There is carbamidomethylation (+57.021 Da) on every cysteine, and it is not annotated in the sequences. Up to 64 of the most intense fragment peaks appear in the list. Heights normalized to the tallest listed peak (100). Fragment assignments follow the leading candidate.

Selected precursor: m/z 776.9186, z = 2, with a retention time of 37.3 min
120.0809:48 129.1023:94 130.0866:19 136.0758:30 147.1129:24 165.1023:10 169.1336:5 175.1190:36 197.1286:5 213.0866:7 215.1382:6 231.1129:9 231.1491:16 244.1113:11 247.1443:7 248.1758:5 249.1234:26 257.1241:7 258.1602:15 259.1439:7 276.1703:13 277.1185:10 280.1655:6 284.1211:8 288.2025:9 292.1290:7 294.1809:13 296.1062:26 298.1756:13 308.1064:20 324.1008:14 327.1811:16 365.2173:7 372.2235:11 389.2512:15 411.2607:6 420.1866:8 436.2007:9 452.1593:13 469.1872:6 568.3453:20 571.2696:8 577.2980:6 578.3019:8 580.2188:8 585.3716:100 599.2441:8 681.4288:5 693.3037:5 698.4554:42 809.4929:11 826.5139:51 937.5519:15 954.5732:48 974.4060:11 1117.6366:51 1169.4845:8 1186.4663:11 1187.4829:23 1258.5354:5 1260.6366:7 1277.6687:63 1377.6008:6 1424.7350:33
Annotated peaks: 175.1190 = y1 +R, 288.2025 = y2 +L, 389.2512 = y3 +T, 585.3716 = y5 +PV, 698.4554 = y6 +L, 826.5139 = y7 +Q, 954.5732 = y8 +Q, 1117.6366 = y9 +Y, 1277.6687 = y10 +C, 1424.7350 = y11 +F, 276.1703 = b2 +KF, 436.2007 = b3 +C, 372.2235 = y3-NH3, 568.3453 = y5-NH3, 681.4288 = y6-NH3, 809.4929 = y7-NH3, 937.5519 = y8-NH3, 1260.6366 = y10-NH3, 258.1602 = b2-H2O, 259.1439 = b2-NH3, 248.1758 = a2, 169.1336 = int(PV-CO), 197.1286 = int(PV), 215.1382 = int(TL), 257.1241 = int(QQ), 280.1655 = int(PVT-H2O), 292.1290 = int(YQ), 296.1062 = int(CY-CO), 298.1756 = int(PVT), 308.1064 = int(FC), 324.1008 = int(CY), 411.2607 = int(LPVT), 420.1866 = int(YQQ), 452.1593 = int(CYQ), 580.2188 = int(CYQQ), 120.0809 = immonium F, 136.0758 = immonium Y
Possible peptides:
  KFCYQQLPVTLR, confident
PTMs: only the fixed ones
Chemical formula: C71H113N19O18S
Theoretical neutral mass: 1551.8232 Da
Intensity explained: 67%
Bonds covered: 10 of 11

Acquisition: Recorded for this sample: run type: standard. Fragmented using HCD. The peptides are synthetic standards.